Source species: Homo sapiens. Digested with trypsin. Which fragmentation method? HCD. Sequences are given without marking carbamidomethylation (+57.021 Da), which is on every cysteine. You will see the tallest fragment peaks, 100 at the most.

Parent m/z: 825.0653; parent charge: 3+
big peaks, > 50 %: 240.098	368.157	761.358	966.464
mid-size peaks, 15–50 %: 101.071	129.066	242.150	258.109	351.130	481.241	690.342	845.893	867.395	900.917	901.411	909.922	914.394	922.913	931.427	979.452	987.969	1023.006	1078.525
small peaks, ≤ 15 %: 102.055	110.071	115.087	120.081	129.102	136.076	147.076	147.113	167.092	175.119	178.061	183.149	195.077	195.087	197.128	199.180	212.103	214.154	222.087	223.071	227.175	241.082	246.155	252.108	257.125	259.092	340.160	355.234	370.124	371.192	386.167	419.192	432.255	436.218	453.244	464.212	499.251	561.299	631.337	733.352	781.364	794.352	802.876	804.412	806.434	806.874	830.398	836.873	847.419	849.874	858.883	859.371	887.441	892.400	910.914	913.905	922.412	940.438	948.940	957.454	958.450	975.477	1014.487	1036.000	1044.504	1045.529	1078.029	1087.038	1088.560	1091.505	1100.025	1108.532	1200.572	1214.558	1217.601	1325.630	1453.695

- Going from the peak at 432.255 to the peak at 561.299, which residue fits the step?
  That is a gap of 129.044, so it matches glutamate (E) (residue mass 129.043).

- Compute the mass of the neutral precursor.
  With 1.00728 as the proton mass, (m/z − 1.00728) × 3 = 2472.174 Da.

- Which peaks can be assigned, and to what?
  147.113  y_1
432.255  y_3
561.299  y_4
690.342  y_5
975.477  y_7
1088.560  y_8
1217.601  y_9
802.876  y_12++
867.395  y_13++
931.427  y_14++
987.969  y_15++
1044.504  y_16++
1108.532  y_17++
258.109  b_2
386.167  b_3
499.251  b_4
129.102  y_1-H2O
958.450  y_7-NH3
1200.572  y_9-NH3
794.352  y_12-NH3++
858.883  y_13-NH3++
922.412  y_14-H2O++
922.913  y_14-NH3++
979.452  y_15-NH3++
1036.000  y_16-NH3++
1100.025  y_17-NH3++
240.098  b_2-H2O
241.082  b_2-NH3
368.157  b_3-H2O
481.241  b_4-H2O
102.055  a_1
199.180  int. LL-CO
214.154  int. QL-CO
227.175  int. LL
242.150  int. QL
257.125  int. QQ
259.092  int. EE
355.234  int. QLL
371.192  int. LQE
101.071  immonium Q

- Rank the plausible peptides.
  #1 EQQLLQEEEEELQ[Deamidated]REEREK (0.85)
#2 EQQLLQEEEEELQR[Deamidated]EEREK (0.10)
The fragments leave the site open.